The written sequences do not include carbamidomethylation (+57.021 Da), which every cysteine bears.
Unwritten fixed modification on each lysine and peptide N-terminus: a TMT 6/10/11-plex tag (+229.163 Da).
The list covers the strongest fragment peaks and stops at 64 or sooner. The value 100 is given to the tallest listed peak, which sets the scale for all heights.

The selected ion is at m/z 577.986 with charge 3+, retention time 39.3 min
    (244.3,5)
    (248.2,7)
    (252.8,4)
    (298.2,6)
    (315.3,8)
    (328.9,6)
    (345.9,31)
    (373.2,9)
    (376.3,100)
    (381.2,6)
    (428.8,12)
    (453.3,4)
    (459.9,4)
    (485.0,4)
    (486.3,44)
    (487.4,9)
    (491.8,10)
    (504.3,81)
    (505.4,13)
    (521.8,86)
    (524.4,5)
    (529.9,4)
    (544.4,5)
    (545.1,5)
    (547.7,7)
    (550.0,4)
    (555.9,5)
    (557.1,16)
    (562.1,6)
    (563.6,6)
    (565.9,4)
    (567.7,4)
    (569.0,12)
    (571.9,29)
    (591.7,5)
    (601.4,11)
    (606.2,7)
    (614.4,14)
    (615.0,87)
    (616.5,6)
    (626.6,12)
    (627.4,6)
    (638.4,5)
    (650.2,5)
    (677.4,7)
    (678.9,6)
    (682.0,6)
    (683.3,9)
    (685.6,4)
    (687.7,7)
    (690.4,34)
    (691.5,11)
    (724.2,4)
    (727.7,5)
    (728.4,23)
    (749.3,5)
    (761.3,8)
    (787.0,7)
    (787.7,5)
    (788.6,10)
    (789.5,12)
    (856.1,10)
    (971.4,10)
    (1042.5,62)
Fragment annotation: {"y1 +K": 376.3, "y2 +Q": 504.3, "y3 +W": 690.4, "y3++": 345.9, "y4++ +A": 381.2, "b3 +GEQ": 544.4, "b5 +AL": 728.4, "b6++ +Q": 428.8, "b7 +D": 971.4, "b8 +A": 1042.5, "b8++": 521.8, "b9++ +W": 615.0, "b10++ +Q": 678.9, "b7++ or y2-H2O": 486.3, "prec-H2O+++": 571.9, "y2 13C": 505.4, "y3 13C": 691.5}
Peptide call: GEQALQDAWQK
Probability correct: 0.99
Other possibilities: none close
Mods: only the fixed ones; Chemical formula: C71[13C]8H124N18[15N]2O23

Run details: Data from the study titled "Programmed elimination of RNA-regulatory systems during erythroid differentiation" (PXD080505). Organisms in this study: Homo sapiens and Mus musculus. Sample details: material: sorted blood reticulocytes; method: TMT multiplexed, SPS-MS3 with FAIMS; fraction: BPRP fraction 04. The peptides come from proteins digested with trypsin. The peptide ions were fragmented by CID. Low-resolution MS/MS; allow 0.5 m/z on fragment masses.